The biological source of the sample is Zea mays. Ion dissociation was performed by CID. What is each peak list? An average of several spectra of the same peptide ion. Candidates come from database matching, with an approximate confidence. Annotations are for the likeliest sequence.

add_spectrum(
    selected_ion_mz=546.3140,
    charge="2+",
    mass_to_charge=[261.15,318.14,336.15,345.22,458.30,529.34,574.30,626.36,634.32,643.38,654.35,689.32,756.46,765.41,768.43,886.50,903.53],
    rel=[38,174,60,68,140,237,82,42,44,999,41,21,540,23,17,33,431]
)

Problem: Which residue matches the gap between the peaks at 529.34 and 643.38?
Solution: Here the gap is 114.04, a match for asparagine (N) with its residue mass of 114.04.

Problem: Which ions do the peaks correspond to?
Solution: {"345.22": "y3", "458.30": "y4", "529.34": "y5", "643.38": "y6", "756.46": "y7", "903.53": "y8", "336.15": "b3", "634.32": "b6", "626.36": "y6-NH3", "886.50": "y8-NH3", "318.14": "b3-H2O", "261.15": "int. FI"}

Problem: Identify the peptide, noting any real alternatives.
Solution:
- STFINALLGR (prob. 99%)

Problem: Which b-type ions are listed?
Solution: b3 and b6.